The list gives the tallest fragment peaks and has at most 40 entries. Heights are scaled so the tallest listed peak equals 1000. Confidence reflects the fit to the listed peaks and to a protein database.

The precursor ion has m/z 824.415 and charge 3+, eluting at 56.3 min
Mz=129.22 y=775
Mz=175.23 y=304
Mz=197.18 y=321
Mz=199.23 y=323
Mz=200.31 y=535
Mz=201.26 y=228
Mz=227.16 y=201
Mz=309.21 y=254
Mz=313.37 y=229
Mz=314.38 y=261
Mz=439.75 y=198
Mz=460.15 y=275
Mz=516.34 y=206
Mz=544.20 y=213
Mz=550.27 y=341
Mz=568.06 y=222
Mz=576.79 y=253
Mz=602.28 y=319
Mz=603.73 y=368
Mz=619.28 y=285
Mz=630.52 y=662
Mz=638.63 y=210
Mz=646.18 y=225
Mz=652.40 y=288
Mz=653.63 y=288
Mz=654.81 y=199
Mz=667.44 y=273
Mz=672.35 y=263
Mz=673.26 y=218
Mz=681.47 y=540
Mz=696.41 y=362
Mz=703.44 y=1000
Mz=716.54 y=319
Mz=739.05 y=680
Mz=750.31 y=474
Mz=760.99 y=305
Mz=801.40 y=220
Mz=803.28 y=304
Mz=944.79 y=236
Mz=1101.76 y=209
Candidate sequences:
1. AKPVFEEPPNPTNVEASLQQM[Oxidation]K at M+1 [85%]
Modified residues: oxidation on M21
Molecular formula: C108H172N28O36S
Intensity explained: 30%
Protein's organism: Mus musculus
Order not shown by the fragments: A1-K2, P3-E6, P8-N10, T12-V14, E15-A16, S17-L18, Q19-K22
Peak identities: 129.22 y1-H2O, 200.31 b2, 550.27 y4, 603.73 b11^2, 646.18 y5-NH3 or b12-NH3^2, 672.35 b6, 681.47 y12^2, 750.31 y6, 760.99 b14^2, 801.40 b7

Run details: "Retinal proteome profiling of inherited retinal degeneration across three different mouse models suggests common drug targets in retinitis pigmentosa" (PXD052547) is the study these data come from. Source species: Mus musculus. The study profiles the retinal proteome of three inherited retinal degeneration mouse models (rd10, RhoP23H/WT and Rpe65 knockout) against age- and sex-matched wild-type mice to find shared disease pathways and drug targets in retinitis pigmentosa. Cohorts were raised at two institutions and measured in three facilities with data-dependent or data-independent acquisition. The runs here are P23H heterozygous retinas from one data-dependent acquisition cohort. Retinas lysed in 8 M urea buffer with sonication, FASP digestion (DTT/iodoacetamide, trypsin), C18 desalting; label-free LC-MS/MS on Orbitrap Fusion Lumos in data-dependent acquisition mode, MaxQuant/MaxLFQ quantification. Sample details: material: retina; genotype: RhoP23H/WT heterozygous; health: retinitis pigmentosa model (autosomal dominant). Protease: trypsin. Measured on Orbitrap Fusion Lumos (HCD). Fragment tolerance: 0.5 m/z.